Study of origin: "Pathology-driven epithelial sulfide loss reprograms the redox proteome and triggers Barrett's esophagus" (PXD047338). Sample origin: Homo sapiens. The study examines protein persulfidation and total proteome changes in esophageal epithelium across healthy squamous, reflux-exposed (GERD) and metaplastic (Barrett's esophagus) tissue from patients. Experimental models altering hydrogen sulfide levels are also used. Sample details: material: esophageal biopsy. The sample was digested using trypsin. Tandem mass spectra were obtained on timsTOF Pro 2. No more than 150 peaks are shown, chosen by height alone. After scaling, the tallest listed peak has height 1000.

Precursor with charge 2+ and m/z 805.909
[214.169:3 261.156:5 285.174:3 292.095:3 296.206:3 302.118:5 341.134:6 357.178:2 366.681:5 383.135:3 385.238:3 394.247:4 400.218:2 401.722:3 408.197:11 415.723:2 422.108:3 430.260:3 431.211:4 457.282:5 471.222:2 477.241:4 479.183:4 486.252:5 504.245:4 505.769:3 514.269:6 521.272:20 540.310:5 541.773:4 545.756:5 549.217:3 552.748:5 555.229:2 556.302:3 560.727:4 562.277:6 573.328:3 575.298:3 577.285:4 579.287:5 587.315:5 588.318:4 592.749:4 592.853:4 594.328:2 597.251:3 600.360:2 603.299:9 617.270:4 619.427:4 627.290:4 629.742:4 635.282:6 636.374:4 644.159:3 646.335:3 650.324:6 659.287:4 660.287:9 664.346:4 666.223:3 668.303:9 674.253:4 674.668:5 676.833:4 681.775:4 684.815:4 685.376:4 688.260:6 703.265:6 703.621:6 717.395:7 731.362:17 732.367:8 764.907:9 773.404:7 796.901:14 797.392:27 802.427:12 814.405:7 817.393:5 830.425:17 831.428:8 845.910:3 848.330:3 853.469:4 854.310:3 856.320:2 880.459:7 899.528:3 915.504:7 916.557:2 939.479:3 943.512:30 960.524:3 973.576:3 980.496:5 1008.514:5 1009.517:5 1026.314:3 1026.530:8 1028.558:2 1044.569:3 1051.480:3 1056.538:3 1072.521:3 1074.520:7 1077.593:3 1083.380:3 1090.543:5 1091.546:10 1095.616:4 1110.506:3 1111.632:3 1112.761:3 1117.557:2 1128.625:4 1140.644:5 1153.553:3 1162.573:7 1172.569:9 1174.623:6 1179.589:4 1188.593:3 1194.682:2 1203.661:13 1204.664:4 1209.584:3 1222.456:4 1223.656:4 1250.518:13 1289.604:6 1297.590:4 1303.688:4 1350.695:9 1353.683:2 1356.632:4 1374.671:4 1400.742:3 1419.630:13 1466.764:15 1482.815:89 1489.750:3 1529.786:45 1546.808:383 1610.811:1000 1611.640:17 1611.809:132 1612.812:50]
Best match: RGQNFQVLM[+15.9949]IM[+15.9949]NK
Confidence: 0.90
Could also be: none found
PTMs: oxidation on M9 and oxidation on M11
Formula: C68H115N21O20S2
Theoretical neutral mass: 1609.8069 Da
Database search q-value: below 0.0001
Taxon: Homo sapiens
Residues the ladder does not order: R1-F5, N12-K13
Ion assignments:
| m/z | ion |
|---|---|
| 261.156 | y(2) |
| 408.197 | y(3) |
| 521.272 | y(4) |
| 668.303 | y(5) |
| 880.459 | y(7) |
| 1008.514 | y(8) |
| 603.299 | b(5) |
| 731.362 | b(6) |
| 830.425 | b(7) |
| 415.723 | b(7)++ |
| 943.512 | b(8) |
| 1090.543 | b(9) |
| 504.245 | y(4)-NH3 |
| 717.395 | y(6)-CH4SO |
| 357.178 | b(6)-H2O++ |
| 1072.521 | b(9)-H2O |
| 796.901 | precursor-H2O++ |
| 797.392 | precursor-NH3++ |
| 1610.811 | precursor |
| 732.367 | b(6) isotope |
| 831.428 | b(7) isotope |
| 1009.517 | y(8) isotope |
| 1611.809 | precursor isotope |
| 1612.812 | precursor 2nd isotope |